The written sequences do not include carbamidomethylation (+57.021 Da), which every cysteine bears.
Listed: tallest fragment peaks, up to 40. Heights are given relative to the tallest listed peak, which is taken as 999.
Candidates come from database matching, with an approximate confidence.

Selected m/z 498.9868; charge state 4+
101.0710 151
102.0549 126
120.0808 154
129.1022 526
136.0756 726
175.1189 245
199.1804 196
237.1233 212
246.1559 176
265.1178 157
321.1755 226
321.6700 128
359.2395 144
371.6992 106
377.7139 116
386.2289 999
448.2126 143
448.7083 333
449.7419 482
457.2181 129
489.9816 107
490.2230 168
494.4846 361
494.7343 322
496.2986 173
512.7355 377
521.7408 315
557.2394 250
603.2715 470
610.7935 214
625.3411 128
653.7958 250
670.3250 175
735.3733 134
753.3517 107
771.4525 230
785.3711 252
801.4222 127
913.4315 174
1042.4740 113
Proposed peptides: {"QAMKDITYEQCEHLAR": "99%"}
PTMs: only the fixed ones
Elemental formula: C83H133N25O28S2
Calculated monoisotopic mass: 1991.9193 Da
Error: -0.6 ppm
Bonds covered: 10 of 15
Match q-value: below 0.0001
Residues whose order the peaks leave open: Q1-I6
Peak identities:
- y1, 175.1189
- y2, 246.1559
- y3, 359.2395
- y4, 496.2986
- y5, 625.3411
- y6, 785.3711
- y7, 913.4315
- y7 2+, 457.2181
- y8, 1042.4740
- y8 2+, 521.7408
- y9 2+, 603.2715
- y10 2+, 653.7958
- y7-H2O 2+, 448.2126
- y7-NH3 2+, 448.7083
- y8-H2O 2+, 512.7355
- b5-NH3, 557.2394
- b6-NH3, 670.3250
- a1, 101.0710
- parent-H2O 4+, 494.4846
- parent-NH3 4+, 494.7343
- TY-CO internal, 237.1233
- TY internal, 265.1178
- imm E, 102.0549
- imm Y, 136.0756

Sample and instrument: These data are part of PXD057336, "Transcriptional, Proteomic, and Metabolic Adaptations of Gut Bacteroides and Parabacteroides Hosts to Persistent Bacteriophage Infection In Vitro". Proteolysis was carried out with trypsin. Fragmentation: HCD; instrument: Orbitrap Exploris 480.